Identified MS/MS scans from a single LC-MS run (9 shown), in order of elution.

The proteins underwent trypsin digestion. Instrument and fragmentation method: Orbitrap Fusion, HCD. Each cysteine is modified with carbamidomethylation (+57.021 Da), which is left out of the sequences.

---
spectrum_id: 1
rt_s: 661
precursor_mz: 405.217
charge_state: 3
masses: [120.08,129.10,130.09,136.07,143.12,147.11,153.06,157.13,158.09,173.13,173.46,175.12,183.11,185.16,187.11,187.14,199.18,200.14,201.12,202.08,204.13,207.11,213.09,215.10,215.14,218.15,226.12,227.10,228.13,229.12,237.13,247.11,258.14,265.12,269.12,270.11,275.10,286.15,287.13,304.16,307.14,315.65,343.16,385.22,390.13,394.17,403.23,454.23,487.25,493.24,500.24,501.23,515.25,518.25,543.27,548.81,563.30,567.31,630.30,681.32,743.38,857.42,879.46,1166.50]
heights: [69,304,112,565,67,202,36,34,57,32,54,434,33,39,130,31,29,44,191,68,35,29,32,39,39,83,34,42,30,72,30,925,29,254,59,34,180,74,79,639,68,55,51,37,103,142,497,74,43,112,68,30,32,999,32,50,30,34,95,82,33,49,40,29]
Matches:
1. KDLNIHVSCK - 90%
Formula: C51H88N16O16S
Assignments: 129.10 is y1-H2O; 130.09 is y1-NH3; 147.11 is y1; 226.12 is b2-H2O; 227.10 is b2-NH3; 307.14 is y2; 315.65 is y5 2+; 394.17 is y3; 454.23 is b4-NH3; 493.24 is y4; 543.27 is y9 2+; 567.31 is b5-NH3; 630.30 is y5; 743.38 is y6; 857.42 is y7

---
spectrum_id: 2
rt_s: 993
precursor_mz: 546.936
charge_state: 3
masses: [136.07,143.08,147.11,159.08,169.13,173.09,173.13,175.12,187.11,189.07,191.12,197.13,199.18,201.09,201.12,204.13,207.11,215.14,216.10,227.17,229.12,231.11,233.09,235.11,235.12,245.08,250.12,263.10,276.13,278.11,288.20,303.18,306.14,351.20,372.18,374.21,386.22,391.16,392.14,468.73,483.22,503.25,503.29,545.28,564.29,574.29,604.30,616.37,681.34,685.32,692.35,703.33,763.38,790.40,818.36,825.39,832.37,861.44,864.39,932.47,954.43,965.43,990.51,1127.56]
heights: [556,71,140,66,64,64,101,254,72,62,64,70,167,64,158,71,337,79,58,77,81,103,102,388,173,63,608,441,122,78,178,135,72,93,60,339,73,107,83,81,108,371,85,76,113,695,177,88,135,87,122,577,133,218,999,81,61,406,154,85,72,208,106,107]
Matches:
1. NYPHHGAVAFGHFGK - 99%
Formula: C77H103N23O18
Assignments: 136.07 is imm(Y); 147.11 is y1; 187.11 is y2-NH3; 204.13 is y2; 250.12 is a2; 278.11 is b2; 351.20 is y3; 372.18 is int. PHH; 545.28 is y5; 564.29 is y11 2+; 681.34 is y13 2+; 692.35 is y6; 763.38 is y7; 990.51 is y10; 1127.56 is y11
Likely also present: GAFDEAEAQR (2+), giving 175.12 is y1; 276.13 is b3; 303.18 is y2; 374.21 is y3; 391.16 is b4; 503.25 is y4; 574.29 is y5; 703.33 is y6; 818.36 is y7; 965.43 is y8

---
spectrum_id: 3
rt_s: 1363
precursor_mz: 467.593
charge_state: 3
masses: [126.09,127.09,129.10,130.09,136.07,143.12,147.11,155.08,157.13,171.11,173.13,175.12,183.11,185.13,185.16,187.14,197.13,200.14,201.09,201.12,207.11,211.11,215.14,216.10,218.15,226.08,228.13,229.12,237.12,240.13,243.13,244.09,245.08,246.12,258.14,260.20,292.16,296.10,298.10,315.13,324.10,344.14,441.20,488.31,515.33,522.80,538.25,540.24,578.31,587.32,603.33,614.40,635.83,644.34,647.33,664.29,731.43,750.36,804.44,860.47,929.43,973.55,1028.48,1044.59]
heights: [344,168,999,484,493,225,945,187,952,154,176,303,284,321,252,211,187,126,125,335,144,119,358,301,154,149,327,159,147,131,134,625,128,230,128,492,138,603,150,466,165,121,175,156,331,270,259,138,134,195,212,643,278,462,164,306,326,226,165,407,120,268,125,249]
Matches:
1. INEALEKDEVIK - 99%
Formula: C61H105N15O22
Assignments: 129.10 is y1-H2O; 130.09 is y1-NH3; 147.11 is y1; 200.14 is a2; 211.11 is b2-NH3; 228.13 is b2; 260.20 is y2; 315.13 is int. NEA; 344.14 is int. DEV; 488.31 is y4; 522.80 is y9 2+; 578.31 is y10-H2O 2+; 587.32 is y10 2+; 603.33 is y5; 635.83 is y11-NH3 2+; 644.34 is y11 2+; 731.43 is y6; 860.47 is y7; 973.55 is y8; 1044.59 is y9

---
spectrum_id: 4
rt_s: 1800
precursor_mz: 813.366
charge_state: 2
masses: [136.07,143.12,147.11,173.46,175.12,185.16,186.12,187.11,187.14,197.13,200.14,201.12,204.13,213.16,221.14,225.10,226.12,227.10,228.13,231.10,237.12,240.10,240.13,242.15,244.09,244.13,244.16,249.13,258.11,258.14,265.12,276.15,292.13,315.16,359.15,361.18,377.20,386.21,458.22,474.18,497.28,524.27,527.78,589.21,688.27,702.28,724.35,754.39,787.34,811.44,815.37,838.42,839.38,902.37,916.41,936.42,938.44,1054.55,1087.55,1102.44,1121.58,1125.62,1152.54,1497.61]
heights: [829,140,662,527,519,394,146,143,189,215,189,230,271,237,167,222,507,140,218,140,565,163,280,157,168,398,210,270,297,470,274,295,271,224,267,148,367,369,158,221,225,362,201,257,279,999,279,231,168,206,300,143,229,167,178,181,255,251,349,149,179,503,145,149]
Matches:
1. KDDDDVVDAEFTEK - 99%
Formula: C68H104N16O30
Assignments: 147.11 is y1; 226.12 is b2-H2O; 227.10 is b2-NH3; 244.13 is b2; 258.14 is y2-H2O; 276.15 is y2; 359.15 is b3; 377.20 is y3; 474.18 is b4; 524.27 is y4; 589.21 is b5; 688.27 is b6; 724.35 is y6; 787.34 is b7; 839.38 is y7; 902.37 is b8; 938.44 is y8; 1102.44 is b10; 1152.54 is y10; 1497.61 is y13

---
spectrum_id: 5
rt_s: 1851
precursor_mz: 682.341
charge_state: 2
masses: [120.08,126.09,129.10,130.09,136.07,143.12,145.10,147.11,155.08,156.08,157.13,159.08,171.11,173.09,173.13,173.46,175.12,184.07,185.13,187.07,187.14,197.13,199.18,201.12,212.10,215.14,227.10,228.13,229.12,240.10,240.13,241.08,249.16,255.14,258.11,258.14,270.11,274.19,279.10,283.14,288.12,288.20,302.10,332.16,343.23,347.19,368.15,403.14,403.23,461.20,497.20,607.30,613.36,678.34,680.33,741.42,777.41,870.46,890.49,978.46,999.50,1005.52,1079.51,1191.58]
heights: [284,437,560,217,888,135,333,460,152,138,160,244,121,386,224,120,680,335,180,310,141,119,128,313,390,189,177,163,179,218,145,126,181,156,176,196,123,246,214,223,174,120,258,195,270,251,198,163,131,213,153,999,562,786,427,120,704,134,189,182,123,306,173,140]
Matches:
1. ATGEDIVAPYAEK - 99%
Formula: C60H94N14O22
Assignments: 129.10 is y1-H2O; 130.09 is y1-NH3; 136.07 is imm(Y); 145.10 is a2; 147.11 is y1; 155.08 is b2-H2O; 173.09 is b2; 212.10 is b3-H2O; 258.14 is y2-H2O; 270.11 is int. TGE-H2O; 288.12 is int. TGE; 302.10 is int. GED; 332.16 is int. APY; 347.19 is y3; 403.14 is int. TGED; 461.20 is int. PYAE; 607.30 is y5; 678.34 is y6; 777.41 is y7; 890.49 is y8; 1005.52 is y9; 1191.58 is y11

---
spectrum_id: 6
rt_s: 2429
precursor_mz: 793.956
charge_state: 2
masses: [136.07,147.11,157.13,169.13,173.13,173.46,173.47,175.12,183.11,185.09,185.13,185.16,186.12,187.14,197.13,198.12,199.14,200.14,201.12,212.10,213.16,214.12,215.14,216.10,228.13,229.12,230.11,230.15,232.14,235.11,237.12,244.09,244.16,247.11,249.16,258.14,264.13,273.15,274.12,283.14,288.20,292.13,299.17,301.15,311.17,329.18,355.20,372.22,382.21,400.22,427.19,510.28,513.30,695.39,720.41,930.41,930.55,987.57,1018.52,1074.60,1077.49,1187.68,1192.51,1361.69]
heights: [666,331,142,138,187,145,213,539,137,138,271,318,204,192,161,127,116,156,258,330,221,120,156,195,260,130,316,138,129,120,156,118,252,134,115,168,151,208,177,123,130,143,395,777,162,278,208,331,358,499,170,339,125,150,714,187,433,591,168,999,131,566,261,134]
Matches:
1. ATGAVISGPIPLPTHR - 99%
Formula: C71H119N21O20
Assignments: 173.13 is int. IS-CO; 175.12 is y1; 183.11 is int. IS-H2O; 185.16 is int. VI-CO; 201.12 is int. IS; 212.10 is b3-H2O; 213.16 is int. VI; 228.13 is int. GAV; 230.11 is b3; 258.14 is int. ISG; 273.15 is a4; 283.14 is b4-H2O; 301.15 is b4; 329.18 is int. TGAV; 355.20 is int. ISGP; 372.22 is a5; 382.21 is b5-H2O; 400.22 is b5; 510.28 is y4; 513.30 is b6; 720.41 is y6; 930.55 is y8; 987.57 is y9; 1074.60 is y10; 1187.68 is y11

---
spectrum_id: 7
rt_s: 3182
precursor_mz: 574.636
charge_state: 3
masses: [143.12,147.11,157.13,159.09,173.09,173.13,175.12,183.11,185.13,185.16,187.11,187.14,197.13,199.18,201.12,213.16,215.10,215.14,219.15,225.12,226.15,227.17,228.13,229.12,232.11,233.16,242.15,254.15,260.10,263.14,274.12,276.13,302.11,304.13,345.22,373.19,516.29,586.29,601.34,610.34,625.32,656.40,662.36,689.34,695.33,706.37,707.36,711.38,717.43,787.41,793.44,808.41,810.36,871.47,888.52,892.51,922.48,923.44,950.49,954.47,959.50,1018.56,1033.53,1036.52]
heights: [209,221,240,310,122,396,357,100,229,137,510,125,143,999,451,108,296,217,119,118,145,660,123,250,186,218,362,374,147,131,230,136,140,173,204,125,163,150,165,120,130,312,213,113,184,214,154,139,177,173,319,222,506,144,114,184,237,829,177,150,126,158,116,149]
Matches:
1. DVLQQALNETGAHGLR - 90%
Formula: C72H120N24O25
Assignments: 175.12 is y1; 187.11 is a2; 215.10 is b2; 345.22 is y3; 610.34 is y6; 625.32 is y12-NH3 2+; 711.38 is y7; 954.47 is y9

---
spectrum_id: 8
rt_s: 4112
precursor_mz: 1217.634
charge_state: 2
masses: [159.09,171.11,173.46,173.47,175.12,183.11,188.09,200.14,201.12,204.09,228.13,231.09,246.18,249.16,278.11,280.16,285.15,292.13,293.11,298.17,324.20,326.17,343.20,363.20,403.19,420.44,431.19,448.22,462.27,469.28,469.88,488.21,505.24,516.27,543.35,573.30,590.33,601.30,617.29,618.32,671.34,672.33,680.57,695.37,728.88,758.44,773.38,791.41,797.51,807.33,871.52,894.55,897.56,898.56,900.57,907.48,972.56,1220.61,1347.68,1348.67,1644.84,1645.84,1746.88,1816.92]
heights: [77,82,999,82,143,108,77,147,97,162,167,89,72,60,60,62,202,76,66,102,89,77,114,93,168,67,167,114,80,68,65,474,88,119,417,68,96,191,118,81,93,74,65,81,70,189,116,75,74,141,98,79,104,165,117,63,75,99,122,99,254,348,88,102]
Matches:
1. QVGYGIATPSIEDMTLSQPTVVK - 99%
Formula: C107H176N26O36S
Assignments: 200.14 is a2; 228.13 is b2; 246.18 is y2; 278.11 is int. GYG; 280.16 is int. PSI-H2O; 285.15 is b3; 298.17 is int. PSI; 343.20 is int. GIAT; 431.19 is b4-NH3; 448.22 is b4; 488.21 is b5-NH3; 505.24 is b5; 543.35 is y5; 590.33 is a6; 601.30 is b6-NH3; 618.32 is b6; 671.34 is b7-H2O; 672.33 is b7-NH3; 758.44 is y7; 773.38 is b8-NH3; 871.52 is y8; 972.56 is y9; 1347.68 is y12; 1644.84 is y15; 1645.84 is y15 M+1; 1816.92 is y17

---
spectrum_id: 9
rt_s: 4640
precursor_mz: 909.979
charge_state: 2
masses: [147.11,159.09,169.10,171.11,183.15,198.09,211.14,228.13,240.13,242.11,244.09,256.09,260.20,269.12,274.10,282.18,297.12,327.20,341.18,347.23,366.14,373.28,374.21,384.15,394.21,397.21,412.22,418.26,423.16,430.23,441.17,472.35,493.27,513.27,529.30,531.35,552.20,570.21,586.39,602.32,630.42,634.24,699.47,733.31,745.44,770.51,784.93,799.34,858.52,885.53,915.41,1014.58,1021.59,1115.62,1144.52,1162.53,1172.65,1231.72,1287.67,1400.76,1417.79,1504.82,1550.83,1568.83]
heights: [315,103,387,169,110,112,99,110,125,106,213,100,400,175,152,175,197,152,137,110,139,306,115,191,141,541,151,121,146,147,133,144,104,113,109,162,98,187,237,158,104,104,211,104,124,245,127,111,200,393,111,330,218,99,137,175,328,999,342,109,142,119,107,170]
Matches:
1. EGGASGEPLYLDVLASLK - 99%
Formula: C81H131N19O28
Assignments: 147.11 is y1; 244.09 is b3; 256.09 is int. SGE-H2O; 260.20 is y2; 274.10 is int. SGE; 297.12 is b4-H2O; 347.23 is y3; 374.21 is int. PLY; 384.15 is b5-H2O; 397.21 is int. GEPL; 418.26 is y4; 441.17 is b6-H2O; 531.35 is y5; 570.21 is b7-H2O; 602.32 is int. PLYLD; 630.42 is y6; 745.44 is y7; 858.52 is y8; 1021.59 is y9; 1231.72 is y11; 1400.76 is y13-NH3; 1417.79 is y13; 1504.82 is y14
Likely also present: GLSTAVGDEGGFAPALDGTEDALNVIIK (3+), giving 171.11 is b2; 373.28 is y3; 430.23 is b5; 472.35 is y4; 529.30 is b6; 586.39 is y5; 699.47 is y6; 770.51 is y7; 885.53 is y8; 1014.58 is y9; 1115.62 is y10; 1162.53 is b13; 1172.65 is y11; 1287.67 is y12